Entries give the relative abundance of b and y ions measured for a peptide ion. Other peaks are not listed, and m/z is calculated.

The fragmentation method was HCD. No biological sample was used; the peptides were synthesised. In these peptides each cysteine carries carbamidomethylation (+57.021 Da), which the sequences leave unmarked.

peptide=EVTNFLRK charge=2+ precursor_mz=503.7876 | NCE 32
147.1128  8 <y1>
229.1183  22 <b2>
282.1868  1 <y4 2+>
303.2139  12 <y2>
330.1660  4 <b3>
339.2083  10 <y5 2+>
389.7321  49 <y6 2+>
416.2980  23 <y3>
439.2664  13 <y7 2+>
444.2089  1 <b4>
563.3664  35 <y4>
591.2773  1 <b5>
677.4093  38 <y5>
778.4570  100 <y6>
860.4625  5 <b7>
877.5254  2 <y7>

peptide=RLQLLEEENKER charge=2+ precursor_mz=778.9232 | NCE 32
175.1190  100 <y1>
270.1924  11 <b2>
304.1616  9 <y2>
432.2565  8 <y3>
511.3351  12 <b4>
546.2994  32 <y4>
580.3013  6 <y9 2+>
624.4191  13 <b5>
675.3420  33 <y5>
691.8674  23 <b11 2+>
700.8726  15 <y11 2+>
753.4617  29 <b6>
804.3846  24 <y6>
882.5043  32 <b7>
933.4272  14 <y7>
1011.5469  33 <b8>
1046.5112  14 <y8>
1125.5898  22 <b9>
1159.5953  21 <y9>
1253.6848  16 <b10>
1287.6539  20 <y10>
1382.7274  50 <b11>
1400.7380  31 <y11>

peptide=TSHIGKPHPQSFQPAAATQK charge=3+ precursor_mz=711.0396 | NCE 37
147.1128  39 <y1>
275.1714  19 <y2>
326.1459  100 <b3>
376.2191  43 <y3>
439.2299  18 <b4>
447.2562  16 <y4>
496.2514  14 <b5>
624.3464  13 <b6>
637.3304  22 <y12 2+>
659.3386  21 <b12 2+>
686.3832  70 <y7>
723.3679  41 <b13 2+>
754.3862  13 <y14 2+>
846.9445  18 <y16 2+>
858.4581  32 <b8>
903.4865  14 <y17 2+>
961.5101  18 <y9>
1048.5422  19 <y10>
1273.6536  35 <y12>

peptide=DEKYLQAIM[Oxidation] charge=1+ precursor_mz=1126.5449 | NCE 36
166.0532  46 <y1>
245.0768  11 <b2>
279.1373  40 <y2>
350.1744  14 <y3>
373.1718  41 <b3>
478.2330  16 <y4>
536.2351  100 <b4>
591.3171  7 <y5>
649.3192  62 <b5>
754.3804  2 <y6>
777.3777  26 <b6>
848.4149  35 <b7>
882.4753  5 <y7>
961.4989  17 <b8>
1011.5179  2 <y8>

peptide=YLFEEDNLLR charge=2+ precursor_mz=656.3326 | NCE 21
175.1190  10 <y1>
277.1547  92 <b2>
288.2030  8 <y2>
380.2034  1 <y6 2+>
401.2871  3 <y3>
424.2231  16 <b3>
444.7247  1 <y7 2+>
515.3300  6 <y4>
518.2589  62 <y8 2+>
553.2657  9 <b4>
574.8010  10 <y9 2+>
630.3569  15 <y5>
682.3083  4 <b5>
759.3995  26 <y6>
797.3352  2 <b6>
888.4421  35 <y7>
911.3781  1 <b7>
1024.4622  2 <b8>
1035.5105  100 <y8>
1137.5463  2 <b9>
1148.5946  4 <y9>

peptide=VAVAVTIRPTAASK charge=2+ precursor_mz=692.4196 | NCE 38
147.1128  21 <y1>
171.1128  100 <b2>
234.1448  20 <y2>
270.1812  52 <b3>
305.1819  6 <y3>
341.2183  23 <b4>
376.2191  4 <y4>
440.2867  3 <b5>
477.2667  3 <y5>
522.3140  5 <y10 2+>
557.8326  10 <y11 2+>
574.3195  13 <y6>
607.3668  13 <y12 2+>
642.8853  7 <y13 2+>
730.4206  8 <y7>
843.5047  16 <y8>
944.5524  61 <y9>
1043.6207  48 <y10>
1079.6571  3 <b11>
1114.6578  70 <y11>
1150.6942  4 <b12>
1213.7263  19 <y12>
1237.7263  3 <b13>
1284.7634  9 <y13>

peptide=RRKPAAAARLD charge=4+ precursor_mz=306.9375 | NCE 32
134.0448  8 <y1>
157.1084  7 <b2 2+>
221.1559  27 <b3 2+>
247.1288  11 <y2>
269.6823  8 <b4 2+>
305.2008  33 <b5 2+>
313.2095  6 <b2>
326.8738  17 <b9 3+>
340.7194  29 <b6 2+>
376.2379  12 <b7 2+>
403.2299  33 <y3>
411.7565  7 <b8 2+>
474.2671  100 <y4>
538.3572  4 <b4>
545.3042  60 <y5>
609.3943  5 <b5>
616.3413  11 <y6>

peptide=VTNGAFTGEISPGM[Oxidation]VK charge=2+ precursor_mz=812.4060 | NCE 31
147.1128  4 <y1>
201.1234  15 <b2>
246.1812  6 <y2>
315.1663  3 <b3>
372.1878  17 <b4>
393.2166  5 <y3>
443.2249  14 <b5>
450.2381  5 <y4>
547.2908  100 <y5>
590.2933  6 <b6>
591.2972  2 <y11 2+>
634.3229  66 <y6>
655.3265  2 <y13 2+>
691.3409  2 <b7>
712.3480  2 <y14 2+>
747.4069  32 <y7>
762.8718  1 <y15 2+>
876.4495  11 <y8>
933.4710  70 <y9>
990.4891  3 <b10>
1034.5187  74 <y10>
1077.5211  1 <b11>
1181.5870  67 <y11>
1252.6241  12 <y12>
1309.6456  15 <y13>
1423.6886  8 <y14>

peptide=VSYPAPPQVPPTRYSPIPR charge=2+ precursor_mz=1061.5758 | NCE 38
175.1190  45 <y1>
187.1077  8 <b2>
272.1717  50 <y2>
447.2238  11 <b4>
482.3085  12 <y4>
569.3406  10 <y5>
592.3328  38 <y10 2+>
641.8669  10 <y11 2+>
732.4039  11 <y6>
754.4226  10 <y13 2+>
802.9490  100 <y14 2+>
886.9940  85 <y16 2+>
939.4935  12 <b9>
1183.6582  32 <y10>

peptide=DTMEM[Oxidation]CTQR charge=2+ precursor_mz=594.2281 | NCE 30
175.1190  23 <y1>
217.0819  47 <b2>
303.1775  19 <y2>
348.1224  6 <b3>
356.1493  11 <y5 2+>
404.2252  26 <y3>
420.6706  12 <y6 2+>
477.1650  11 <b4>
486.1908  41 <y7 2+>
536.7147  2 <y8 2+>
564.2559  68 <y4>
624.2004  4 <b5>
711.2913  82 <y5>
840.3339  100 <y6>
971.3743  49 <y7>

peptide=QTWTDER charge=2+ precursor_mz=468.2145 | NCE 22
175.1190  10 <y1>
230.1135  23 <b2>
260.6217  1 <y4 2+>
304.1616  86 <y2>
353.6614  54 <y5 2+>
404.1852  4 <y6 2+>
416.1928  3 <b3>
419.1885  65 <y3>
520.2361  100 <y4>
632.2675  8 <b5>
706.3155  75 <y5>
807.3632  10 <y6>

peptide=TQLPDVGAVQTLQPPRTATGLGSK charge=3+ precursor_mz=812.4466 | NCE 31
147.1128  5 <y1>
230.1135  100 <b2>
234.1448  1 <y2>
291.1663  3 <y3>
343.1976  20 <b3>
461.2718  2 <y5>
542.8091  4 <y11 2+>
663.3804  2 <y13 2+>
713.9042  5 <y14 2+>
777.9335  13 <y15 2+>
782.4043  2 <b8>
827.4678  13 <y16 2+>
862.9863  9 <y17 2+>
891.4971  39 <y18 2+>
941.0312  15 <y19 2+>
987.5582  5 <y10>
998.5447  11 <y20 2+>
1009.5313  8 <b10>
1047.0712  82 <y21 2+>
1084.6110  59 <y11>
1103.6132  16 <y22 2+>
1212.6696  10 <y12>
1325.7535  6 <y13>
1426.8013  9 <y14>
1554.8599  9 <y15>
1653.9282  2 <y16>

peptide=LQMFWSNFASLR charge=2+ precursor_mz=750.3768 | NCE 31
175.1190  17 <y1>
242.1499  94 <b2>
288.2030  4 <y2>
373.1904  28 <b3>
375.2350  4 <y3>
446.2722  5 <y4>
593.3406  4 <y5>
707.3835  15 <y6>
794.4155  68 <y7>
980.4948  100 <y8>
1127.5632  74 <y9>
1258.6038  96 <y10>

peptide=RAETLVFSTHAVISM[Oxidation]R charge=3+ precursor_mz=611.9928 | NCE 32
175.1190  51 <y1>
205.0968  35 <y3 2+>
415.2211  59 <y7 2+>
509.2609  12 <y9 2+>
522.2704  42 <y4>
571.3198  46 <b5>
571.8013  60 <b10 2+>
607.3198  78 <b11 2+>
621.3389  59 <y5>
656.8541  16 <b12 2+>
670.3882  75 <b6>
692.3760  100 <y6>
817.4567  33 <b7>
829.4349  14 <y7>
904.4887  33 <b8>
1005.5364  82 <b9>